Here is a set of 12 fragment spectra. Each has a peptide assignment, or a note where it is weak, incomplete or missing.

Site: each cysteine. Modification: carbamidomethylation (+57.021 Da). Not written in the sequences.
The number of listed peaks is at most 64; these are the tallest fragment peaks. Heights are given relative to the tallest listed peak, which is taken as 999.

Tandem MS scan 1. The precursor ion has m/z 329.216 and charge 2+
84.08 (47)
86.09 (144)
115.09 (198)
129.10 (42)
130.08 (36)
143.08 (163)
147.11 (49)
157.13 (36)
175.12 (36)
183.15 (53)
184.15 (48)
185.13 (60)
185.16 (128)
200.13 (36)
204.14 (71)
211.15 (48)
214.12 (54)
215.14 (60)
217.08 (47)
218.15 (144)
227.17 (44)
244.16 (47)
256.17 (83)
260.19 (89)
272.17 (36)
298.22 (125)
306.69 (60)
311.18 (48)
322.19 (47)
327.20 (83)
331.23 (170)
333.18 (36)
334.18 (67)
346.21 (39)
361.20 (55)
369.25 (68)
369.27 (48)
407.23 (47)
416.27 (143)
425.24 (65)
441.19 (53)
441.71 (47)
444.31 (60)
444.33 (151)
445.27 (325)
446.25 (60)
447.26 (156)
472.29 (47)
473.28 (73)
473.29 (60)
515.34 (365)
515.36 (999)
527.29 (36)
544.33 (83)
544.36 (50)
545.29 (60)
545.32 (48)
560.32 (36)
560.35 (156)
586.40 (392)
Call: AAALLAK - leaning / AAAILAK - doubtful
These differ only by I and L, which have the same mass.
Assigned peaks under the best match: 515.36 [y_5], 586.40 [y_6], 115.09 [a_2], 331.23 [y_3], 143.08 [b_2], 86.09 [Imm-L/I], 218.15 [y_2], 327.20 [b_4], 369.25 [internal-AALL], 214.12 [b_3], 147.11 [y_1], 130.08 [y_1-NH3]

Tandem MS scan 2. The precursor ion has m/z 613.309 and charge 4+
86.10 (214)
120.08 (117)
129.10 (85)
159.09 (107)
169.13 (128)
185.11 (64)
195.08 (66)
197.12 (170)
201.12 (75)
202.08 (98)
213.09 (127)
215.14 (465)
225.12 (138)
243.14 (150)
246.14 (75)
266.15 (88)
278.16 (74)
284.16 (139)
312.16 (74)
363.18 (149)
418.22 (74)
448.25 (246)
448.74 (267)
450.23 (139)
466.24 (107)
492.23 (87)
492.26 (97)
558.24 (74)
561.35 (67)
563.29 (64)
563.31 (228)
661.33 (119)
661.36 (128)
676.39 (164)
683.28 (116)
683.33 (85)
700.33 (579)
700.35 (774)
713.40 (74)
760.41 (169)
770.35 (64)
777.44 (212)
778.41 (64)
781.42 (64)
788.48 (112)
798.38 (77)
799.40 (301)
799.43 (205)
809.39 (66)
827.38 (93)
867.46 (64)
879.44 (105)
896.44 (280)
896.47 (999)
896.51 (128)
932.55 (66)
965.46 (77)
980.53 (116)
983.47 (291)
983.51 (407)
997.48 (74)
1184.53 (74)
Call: none found

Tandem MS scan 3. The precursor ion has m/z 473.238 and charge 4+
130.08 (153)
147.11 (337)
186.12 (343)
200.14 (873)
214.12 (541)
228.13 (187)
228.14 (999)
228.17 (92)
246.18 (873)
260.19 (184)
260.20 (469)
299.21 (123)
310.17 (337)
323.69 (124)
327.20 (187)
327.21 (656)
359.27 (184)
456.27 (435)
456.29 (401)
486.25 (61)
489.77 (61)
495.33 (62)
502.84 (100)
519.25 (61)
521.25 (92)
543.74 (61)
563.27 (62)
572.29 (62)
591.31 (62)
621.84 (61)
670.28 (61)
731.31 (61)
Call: unassigned

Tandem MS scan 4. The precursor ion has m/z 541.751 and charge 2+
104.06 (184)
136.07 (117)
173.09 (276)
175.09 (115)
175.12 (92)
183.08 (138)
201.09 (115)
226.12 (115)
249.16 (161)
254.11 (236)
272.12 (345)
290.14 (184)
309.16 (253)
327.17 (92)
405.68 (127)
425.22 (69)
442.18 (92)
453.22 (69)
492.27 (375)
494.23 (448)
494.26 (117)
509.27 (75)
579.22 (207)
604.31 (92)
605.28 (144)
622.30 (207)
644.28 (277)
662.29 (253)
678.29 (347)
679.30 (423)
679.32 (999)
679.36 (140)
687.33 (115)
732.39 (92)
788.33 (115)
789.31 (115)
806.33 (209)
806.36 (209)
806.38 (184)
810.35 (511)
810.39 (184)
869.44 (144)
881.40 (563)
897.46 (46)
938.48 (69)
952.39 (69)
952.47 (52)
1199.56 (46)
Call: YLQVECDR - fairly confident
Chemical formula: C45H71N13O16S
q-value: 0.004
Assigned peaks: 678.29 [y_5], 806.36 [y_6], 579.22 [y_4], 290.14 [y_2], 249.16 [a_2], 136.07 [Imm-Y], 789.31 [y_6-NH3], 788.33 [y_6-H2O], 175.12 [y_1]

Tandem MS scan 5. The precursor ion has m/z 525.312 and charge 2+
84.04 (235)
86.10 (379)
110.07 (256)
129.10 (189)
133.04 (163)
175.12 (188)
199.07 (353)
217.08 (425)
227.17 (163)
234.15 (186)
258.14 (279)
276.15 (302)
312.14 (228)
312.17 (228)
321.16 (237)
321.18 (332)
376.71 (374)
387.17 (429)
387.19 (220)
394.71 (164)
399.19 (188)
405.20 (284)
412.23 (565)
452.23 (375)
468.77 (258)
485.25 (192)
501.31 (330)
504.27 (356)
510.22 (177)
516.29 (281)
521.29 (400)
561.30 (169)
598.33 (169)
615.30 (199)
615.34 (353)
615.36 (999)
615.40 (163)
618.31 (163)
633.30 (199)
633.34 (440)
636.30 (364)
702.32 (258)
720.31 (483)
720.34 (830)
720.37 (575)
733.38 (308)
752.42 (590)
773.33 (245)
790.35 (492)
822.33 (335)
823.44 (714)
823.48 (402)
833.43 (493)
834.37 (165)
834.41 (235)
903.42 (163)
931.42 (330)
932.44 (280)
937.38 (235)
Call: ILAHNGLVGR - fairly confident
Chemical formula: C46H80N16O12
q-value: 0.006
Assigned peaks: 615.36 [y_6], 752.42 [y_7], 412.23 [y_8++], 86.10 [Imm-L/I], 376.71 [y_7++], 501.31 [y_5], 468.77 [y_9++], 110.07 [Imm-H], 175.12 [y_1], 598.33 [y_6-NH3], 227.17 [b_2]

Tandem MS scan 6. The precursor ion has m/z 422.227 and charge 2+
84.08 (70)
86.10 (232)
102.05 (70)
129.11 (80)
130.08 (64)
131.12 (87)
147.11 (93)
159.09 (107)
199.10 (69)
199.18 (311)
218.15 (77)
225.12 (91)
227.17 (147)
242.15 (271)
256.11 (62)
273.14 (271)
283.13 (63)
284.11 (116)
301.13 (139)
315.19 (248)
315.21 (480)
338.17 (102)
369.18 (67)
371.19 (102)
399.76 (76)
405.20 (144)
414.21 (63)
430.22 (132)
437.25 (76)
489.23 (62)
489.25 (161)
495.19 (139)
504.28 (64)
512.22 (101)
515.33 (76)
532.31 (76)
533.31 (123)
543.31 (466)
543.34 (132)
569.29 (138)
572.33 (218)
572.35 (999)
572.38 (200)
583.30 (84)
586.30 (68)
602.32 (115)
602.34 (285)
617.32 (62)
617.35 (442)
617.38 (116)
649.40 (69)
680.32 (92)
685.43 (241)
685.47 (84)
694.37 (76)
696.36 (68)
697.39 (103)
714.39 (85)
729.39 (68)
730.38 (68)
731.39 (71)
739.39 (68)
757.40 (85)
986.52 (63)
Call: unknown

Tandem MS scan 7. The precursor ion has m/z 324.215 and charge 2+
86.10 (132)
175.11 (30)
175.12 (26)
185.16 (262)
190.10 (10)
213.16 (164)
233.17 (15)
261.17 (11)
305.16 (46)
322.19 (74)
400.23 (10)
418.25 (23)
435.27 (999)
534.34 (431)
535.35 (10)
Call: unassigned

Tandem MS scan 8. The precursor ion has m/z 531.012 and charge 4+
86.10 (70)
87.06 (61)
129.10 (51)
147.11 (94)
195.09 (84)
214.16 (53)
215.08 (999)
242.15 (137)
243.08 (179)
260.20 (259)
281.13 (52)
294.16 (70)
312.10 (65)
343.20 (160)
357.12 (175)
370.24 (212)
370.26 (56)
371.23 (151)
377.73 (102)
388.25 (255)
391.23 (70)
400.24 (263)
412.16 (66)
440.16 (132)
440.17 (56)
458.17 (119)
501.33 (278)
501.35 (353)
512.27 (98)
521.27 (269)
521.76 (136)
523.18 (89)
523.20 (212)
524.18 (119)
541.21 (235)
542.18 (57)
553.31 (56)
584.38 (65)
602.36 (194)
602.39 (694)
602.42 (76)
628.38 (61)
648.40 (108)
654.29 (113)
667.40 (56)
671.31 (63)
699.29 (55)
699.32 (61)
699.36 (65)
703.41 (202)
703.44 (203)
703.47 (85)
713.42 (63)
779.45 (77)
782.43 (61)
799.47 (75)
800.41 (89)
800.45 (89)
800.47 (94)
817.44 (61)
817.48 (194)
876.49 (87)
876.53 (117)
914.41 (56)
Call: unknown

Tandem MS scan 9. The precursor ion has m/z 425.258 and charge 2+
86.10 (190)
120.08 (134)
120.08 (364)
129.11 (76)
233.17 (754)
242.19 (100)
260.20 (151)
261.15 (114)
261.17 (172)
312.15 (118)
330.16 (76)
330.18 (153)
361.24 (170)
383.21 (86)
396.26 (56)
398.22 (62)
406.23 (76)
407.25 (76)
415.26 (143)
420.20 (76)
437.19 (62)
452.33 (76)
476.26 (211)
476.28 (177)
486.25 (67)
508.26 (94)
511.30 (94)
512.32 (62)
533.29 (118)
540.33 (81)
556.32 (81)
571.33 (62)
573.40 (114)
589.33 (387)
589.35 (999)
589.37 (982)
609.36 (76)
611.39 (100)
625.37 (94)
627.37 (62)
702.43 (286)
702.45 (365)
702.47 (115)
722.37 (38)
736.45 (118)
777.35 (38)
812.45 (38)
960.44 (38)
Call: FLLDTLK - doubtful / FILDTLK - doubtful
These differ only by I and L, which have the same mass.
Assigned peaks under the best match: 589.35 [y_5], 233.17 [a_2], 702.45 [y_6], 120.08 [Imm-F], 86.10 [Imm-L/I], 361.24 [y_3], 260.20 [y_2], 242.19 [y_2-H2O]

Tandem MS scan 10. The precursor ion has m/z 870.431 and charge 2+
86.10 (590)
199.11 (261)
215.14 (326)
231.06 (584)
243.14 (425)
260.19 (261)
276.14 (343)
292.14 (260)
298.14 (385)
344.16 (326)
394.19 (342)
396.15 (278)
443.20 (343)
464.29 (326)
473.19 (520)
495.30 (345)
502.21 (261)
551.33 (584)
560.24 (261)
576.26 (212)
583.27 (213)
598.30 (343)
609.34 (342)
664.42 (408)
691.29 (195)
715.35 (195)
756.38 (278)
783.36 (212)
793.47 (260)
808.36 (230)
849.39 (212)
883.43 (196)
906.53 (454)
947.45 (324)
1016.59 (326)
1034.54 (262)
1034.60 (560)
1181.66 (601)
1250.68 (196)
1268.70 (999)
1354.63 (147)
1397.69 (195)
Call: none found

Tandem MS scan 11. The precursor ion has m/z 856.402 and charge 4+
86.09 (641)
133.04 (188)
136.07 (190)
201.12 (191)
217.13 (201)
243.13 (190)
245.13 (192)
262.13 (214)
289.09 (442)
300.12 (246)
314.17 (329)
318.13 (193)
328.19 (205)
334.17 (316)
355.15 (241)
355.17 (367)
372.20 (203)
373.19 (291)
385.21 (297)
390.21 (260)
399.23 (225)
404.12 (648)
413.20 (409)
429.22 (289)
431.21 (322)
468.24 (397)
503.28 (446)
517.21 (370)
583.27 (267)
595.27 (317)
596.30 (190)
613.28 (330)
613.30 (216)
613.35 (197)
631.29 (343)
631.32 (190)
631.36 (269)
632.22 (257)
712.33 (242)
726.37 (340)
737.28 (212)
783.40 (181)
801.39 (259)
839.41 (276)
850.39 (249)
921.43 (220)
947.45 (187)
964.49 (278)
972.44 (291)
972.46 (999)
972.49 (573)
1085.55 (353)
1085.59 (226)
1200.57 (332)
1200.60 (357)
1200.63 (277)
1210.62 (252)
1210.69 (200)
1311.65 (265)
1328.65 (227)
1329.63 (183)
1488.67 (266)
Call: no confident match

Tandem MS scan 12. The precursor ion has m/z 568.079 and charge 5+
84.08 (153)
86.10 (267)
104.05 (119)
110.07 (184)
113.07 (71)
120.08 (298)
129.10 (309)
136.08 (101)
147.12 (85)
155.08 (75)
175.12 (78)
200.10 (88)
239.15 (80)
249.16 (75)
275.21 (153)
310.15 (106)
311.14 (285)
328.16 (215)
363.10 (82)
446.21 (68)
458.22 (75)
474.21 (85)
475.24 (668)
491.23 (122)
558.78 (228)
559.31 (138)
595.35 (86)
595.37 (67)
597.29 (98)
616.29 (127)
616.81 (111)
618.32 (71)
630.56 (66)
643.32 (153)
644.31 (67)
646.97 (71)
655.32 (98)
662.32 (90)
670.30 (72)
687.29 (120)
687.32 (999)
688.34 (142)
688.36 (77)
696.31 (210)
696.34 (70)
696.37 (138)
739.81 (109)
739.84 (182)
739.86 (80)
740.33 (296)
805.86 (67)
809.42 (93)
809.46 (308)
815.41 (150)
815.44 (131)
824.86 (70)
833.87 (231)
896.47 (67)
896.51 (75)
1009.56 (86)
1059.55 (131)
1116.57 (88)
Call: not identified

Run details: Organism(s): Homo sapiens. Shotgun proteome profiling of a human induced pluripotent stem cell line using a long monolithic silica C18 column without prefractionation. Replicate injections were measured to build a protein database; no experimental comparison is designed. Tryptic peptides from 4 µg cell lysate, injected onto 2 m monolithic silica C18 capillary column (100 µm i.d.), 8 h gradient at 500 nL/min, TripleTOF 5600. Peptides were generated by digestion with trypsin. MS/MS acquired on TripleTOF 5600.